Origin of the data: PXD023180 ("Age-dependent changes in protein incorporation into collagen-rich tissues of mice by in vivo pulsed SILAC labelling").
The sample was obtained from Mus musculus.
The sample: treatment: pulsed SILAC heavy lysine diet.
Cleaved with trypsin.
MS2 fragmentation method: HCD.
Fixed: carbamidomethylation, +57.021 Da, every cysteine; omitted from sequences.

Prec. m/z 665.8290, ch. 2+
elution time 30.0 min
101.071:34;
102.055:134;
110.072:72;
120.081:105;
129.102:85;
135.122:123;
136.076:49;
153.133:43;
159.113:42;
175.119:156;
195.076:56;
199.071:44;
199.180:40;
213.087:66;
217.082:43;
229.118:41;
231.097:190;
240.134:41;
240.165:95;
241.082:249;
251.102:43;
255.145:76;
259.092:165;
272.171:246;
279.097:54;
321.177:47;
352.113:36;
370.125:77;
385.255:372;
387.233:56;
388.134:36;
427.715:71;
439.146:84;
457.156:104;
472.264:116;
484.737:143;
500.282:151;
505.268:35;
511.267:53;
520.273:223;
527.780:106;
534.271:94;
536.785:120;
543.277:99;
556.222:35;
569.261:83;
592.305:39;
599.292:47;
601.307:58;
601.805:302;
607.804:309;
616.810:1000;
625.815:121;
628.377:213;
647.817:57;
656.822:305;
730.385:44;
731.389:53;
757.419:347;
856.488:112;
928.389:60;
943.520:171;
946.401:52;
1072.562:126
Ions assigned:
  175.119 y1
  272.171 y2
  385.255 y3
  500.282 y4
  628.377 y5
  757.419 y6
  856.488 y7
  943.520 y8
  472.264 y8^2+
  1072.562 y9
  536.785 y9^2+
  601.307 y10^2+
  259.092 b2
  388.134 b3
  946.401 b8
  255.145 y2-NH3
  527.780 y9-H2O^2+
  592.305 y10-H2O^2+
  241.082 b2-H2O
  370.125 b3-H2O
  457.156 b4-H2O
  556.222 b5-H2O
  928.389 b8-H2O
  102.055 a1
  231.097 a2
  656.822 parent-H2O^2+
  199.071 ES-H2O internal
  217.082 ES internal
  229.118 VE internal
Leading candidate: EEESVEKDIPR (0.99)
Chemical formula: C55H91N15O23; Monoisotopic mass: 1329.6412 Da; Species: Mus musculus; Observed mass: 1329.643 Da; Order taken from the database: none